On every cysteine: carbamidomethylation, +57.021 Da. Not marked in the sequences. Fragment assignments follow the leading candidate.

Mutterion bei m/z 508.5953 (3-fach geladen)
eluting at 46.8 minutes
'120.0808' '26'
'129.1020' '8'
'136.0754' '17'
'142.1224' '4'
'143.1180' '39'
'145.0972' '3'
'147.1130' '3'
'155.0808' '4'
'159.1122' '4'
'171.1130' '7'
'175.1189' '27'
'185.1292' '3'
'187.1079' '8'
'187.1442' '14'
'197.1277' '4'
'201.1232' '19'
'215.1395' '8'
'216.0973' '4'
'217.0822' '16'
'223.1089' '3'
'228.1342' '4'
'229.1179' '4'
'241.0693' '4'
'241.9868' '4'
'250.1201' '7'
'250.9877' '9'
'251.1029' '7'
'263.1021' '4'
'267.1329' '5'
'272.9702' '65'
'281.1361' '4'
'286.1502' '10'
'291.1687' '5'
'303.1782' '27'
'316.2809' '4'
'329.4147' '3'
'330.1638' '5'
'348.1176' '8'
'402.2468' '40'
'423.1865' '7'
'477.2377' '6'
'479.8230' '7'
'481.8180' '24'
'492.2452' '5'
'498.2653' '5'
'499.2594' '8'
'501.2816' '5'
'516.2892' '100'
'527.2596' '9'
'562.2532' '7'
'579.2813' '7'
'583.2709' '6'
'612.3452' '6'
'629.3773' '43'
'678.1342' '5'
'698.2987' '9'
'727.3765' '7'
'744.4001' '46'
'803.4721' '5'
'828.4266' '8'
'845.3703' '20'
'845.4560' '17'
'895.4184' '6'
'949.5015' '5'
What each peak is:
175.1189,y1 +R
303.1782,y2 +Q
402.2468,y3 +V
516.2892,y4 +N
629.3773,y5 +L
744.4001,y6 +D
845.4560,y7 +T
215.1395,b2 +LT
330.1638,b3 +N[Deamidated]
895.4184,b8
286.1502,y2-NH3
499.2594,y4-NH3
612.3452,y5-NH3
727.3765,y6-NH3
828.4266,y7-NH3
197.1277,b2-H2O
562.2532,b5-H2O
187.1442,a2
159.1122,int(SV-CO)
187.1079,int(SV)
201.1232,int(VT)
217.0822,int(TN[Deamidated])
223.1089,int(YS-CO)
228.1342,int(LN)
229.1179,int(DL)
251.1029,int(YS)
136.0754,imm(Y)
Proposed peptide: LTN[Deamidated]YSVTDLNVQR
How sure: very high, 99%
PTMs: deamidation on N3 | Formula: C65H106N18O24 | Calculated mass: 1522.7627 Da | Mass error: +0.9 ppm | Source protein: Interferon gamma (IFNG, P01579) | Residues: 118-130 | Protein's organism: Homo sapiens | Precursor neutral mass: 1522.764 Da | Order taken from the database: L1-T2, Y4-V6

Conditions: Origin (species): Homo sapiens. Cleaved with trypsin. Peptides were fragmented with HCD.